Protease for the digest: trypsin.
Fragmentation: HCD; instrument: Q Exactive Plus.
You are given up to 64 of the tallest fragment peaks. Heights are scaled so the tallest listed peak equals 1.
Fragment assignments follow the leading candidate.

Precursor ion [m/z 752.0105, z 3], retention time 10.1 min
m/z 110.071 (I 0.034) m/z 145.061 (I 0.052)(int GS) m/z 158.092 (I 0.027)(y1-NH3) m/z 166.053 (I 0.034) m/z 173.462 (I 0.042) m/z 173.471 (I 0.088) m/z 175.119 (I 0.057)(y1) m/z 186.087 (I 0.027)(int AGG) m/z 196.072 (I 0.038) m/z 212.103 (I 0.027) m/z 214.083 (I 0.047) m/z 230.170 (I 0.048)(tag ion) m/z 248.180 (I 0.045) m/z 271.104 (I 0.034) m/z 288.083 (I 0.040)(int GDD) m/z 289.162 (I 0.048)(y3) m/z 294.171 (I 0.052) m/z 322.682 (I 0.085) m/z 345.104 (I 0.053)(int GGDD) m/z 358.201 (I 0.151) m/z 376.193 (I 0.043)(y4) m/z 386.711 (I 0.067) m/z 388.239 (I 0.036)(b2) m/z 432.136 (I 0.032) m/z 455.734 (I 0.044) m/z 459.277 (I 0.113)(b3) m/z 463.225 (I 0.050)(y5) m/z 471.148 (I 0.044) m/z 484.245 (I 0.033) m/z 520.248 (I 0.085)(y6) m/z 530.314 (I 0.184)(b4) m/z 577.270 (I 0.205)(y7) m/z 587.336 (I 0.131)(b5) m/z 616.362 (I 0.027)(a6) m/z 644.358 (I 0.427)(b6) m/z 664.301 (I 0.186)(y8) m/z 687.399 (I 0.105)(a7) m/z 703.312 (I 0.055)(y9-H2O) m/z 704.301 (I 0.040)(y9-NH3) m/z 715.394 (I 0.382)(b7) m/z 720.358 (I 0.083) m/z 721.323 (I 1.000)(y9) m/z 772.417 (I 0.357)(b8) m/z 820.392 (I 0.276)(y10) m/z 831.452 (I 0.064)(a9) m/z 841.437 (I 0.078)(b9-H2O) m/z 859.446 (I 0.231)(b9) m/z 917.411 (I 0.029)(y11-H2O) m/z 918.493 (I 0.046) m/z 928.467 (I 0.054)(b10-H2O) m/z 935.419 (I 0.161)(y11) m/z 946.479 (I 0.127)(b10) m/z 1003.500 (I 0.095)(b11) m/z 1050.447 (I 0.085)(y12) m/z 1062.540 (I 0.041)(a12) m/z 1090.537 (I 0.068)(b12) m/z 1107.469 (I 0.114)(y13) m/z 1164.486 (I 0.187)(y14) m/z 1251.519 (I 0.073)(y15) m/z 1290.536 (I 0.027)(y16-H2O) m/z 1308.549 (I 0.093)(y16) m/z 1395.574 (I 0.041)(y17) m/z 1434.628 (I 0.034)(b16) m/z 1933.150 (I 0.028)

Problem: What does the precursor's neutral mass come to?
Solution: 2253.010 Da, calculated as (m/z − 1.00728) × 3.

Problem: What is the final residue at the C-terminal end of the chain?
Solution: Arginine (R)

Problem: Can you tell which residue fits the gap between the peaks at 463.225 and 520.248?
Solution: They sit 57.023 apart, and that matches glycine (G) (residue mass 57.021).

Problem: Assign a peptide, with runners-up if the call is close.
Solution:
- [TMT6plex]-GTAAGGAGSSGSGGDDVGSGGSSGGR [99%]

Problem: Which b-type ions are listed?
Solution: b2, b3, b4, b5, b6, b7, b8, b9, b10, b11, b12 and b16.

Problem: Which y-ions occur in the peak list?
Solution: y1, y3, y4, y5, y6, y7, y8, y9, y10, y11, y12, y13, y14, y15, y16 and y17.